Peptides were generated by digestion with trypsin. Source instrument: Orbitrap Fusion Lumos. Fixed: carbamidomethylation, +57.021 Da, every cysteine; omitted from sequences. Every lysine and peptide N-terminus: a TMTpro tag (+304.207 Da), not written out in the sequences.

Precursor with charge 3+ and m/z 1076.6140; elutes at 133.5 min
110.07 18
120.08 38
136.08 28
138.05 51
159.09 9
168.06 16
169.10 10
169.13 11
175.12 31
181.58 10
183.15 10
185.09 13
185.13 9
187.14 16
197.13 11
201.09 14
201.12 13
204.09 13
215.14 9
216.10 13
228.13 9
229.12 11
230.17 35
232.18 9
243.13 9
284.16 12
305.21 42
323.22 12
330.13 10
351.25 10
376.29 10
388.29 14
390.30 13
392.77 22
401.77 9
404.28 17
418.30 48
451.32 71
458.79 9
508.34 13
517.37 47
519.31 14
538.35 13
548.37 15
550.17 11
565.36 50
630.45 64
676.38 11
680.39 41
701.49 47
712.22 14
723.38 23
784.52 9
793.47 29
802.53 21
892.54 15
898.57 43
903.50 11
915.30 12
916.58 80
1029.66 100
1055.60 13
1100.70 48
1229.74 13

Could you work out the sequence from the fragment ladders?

From precursor m/z 1076.6140 and charge 3+, the neutral mass comes to 3226.820 Da.

For the y series, read from the C-terminus and start from water plus a proton (19.018):
y1 451.32: +432.30 = K(+304.21)
y2 508.34: +57.02 = G
y3 565.36: +57.02 = G
y4 680.39: +115.03 = D
y5 793.47: +113.08 = L/I
y6 892.54: +99.07 = V
y7 1055.60: +163.06 = Y
End of the y ladder to MH+: 2172.23 = a gap, left open

b series, read from the N-terminus, beginning at a proton (1.007):
b1 418.30: +417.29 = L/I with the terminal +304.21
b2 517.37: +99.07 = V
b3 630.45: +113.08 = L/I
b4 701.49: +71.04 = A
b5 802.53: +101.04 = T
b6 916.58: +114.05 = N
b7 1029.66: +113.08 = L/I
b8 1100.70: +71.04 = A
b9 1229.74: +129.04 = E

Joining the ladders at b 1229.74 and y 1055.60: 943.49 = a gap, left open

Together the steps give LVLATNLAE[943.49 Da]YVLDGGK, with each open stretch written as its mass. I and L are not distinguished.

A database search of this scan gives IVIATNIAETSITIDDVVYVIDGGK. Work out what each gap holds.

The gap of 943.49 is TSITIDDVV, calculated 943.486.
Total: 3226.820 Da calculated, 3226.820 Da from the precursor.

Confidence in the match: 0.99
Assigned peaks: immonium Y = 136.08 | IA internal = 185.13 | IT-CO internal = 187.14 | IT-H2O internal = 197.13 | AE internal = 201.09 | SI internal = 201.12 | IT internal = 215.14 | TN internal = 216.10 | NI internal = 228.13 | ID internal = 229.12 | cleaved tag = 305.21 | DDV internal = 330.13 | a1 = 390.30 | b1 = 418.30 | y1 = 451.32 | y2 = 508.34 | b2 = 517.37 | y3 = 565.36 | b3 = 630.45 | y4 = 680.39 | b4 = 701.49 | b5-H2O = 784.52 | y5 = 793.47 | b5 = 802.53 | y6 = 892.54 | b6-H2O = 898.57 | b6 = 916.58 | b7 = 1029.66 | y7 = 1055.60 | b8 = 1100.70 | b9 = 1229.74